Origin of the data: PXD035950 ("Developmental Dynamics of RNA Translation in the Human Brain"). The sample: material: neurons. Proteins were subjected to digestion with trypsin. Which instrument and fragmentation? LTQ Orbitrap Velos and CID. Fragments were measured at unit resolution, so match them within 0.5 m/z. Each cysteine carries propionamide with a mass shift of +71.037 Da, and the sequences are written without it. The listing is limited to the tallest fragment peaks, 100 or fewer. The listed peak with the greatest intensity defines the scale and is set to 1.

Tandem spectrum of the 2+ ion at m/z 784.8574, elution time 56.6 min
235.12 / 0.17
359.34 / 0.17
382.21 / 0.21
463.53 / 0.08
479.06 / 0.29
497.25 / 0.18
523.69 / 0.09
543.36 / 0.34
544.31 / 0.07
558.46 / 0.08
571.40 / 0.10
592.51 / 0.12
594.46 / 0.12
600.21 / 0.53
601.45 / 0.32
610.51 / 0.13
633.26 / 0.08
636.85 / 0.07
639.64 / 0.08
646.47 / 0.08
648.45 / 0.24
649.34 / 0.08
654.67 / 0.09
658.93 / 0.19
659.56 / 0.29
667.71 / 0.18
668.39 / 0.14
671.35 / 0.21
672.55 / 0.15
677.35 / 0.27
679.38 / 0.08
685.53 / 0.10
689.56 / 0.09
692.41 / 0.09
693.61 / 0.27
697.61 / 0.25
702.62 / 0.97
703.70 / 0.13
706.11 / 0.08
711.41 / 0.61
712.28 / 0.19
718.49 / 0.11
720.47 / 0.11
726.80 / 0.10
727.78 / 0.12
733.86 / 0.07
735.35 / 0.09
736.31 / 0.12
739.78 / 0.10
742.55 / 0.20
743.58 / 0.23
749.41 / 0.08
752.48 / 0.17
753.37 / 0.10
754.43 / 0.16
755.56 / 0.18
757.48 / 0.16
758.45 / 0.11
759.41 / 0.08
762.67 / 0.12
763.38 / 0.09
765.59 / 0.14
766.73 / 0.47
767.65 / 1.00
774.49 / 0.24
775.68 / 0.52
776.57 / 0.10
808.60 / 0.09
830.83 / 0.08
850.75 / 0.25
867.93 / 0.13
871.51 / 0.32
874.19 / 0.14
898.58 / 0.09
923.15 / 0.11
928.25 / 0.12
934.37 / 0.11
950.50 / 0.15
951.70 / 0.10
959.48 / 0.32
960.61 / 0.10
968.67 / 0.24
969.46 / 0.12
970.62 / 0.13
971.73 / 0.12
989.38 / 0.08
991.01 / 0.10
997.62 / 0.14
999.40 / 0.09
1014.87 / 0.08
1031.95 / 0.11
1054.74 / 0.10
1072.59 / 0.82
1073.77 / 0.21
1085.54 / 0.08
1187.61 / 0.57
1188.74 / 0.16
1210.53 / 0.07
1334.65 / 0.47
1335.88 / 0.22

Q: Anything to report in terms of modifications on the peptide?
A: Nope.

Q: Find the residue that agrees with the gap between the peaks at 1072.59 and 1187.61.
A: It works out to 115.02, which fits aspartate (D) (residue mass 115.03).

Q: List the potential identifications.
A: KLDTNSDGQLDFSE [99%]

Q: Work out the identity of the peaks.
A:
- y2, 235.12
- y3, 382.21
- y4, 497.25
- b13 2+, 711.41
- b7, 774.49
- precursor-H2O 2+, 775.68
- b9, 959.48
- b9 M+1, 960.61
- b10, 1072.59
- b10 M+1, 1073.77
- b11, 1187.61
- b11 M+1, 1188.74
- b12, 1334.65

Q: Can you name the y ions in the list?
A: y2, y3 and y4.

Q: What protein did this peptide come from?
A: Protein S100-A11 (S100A11, P31949), residues 66 to 79.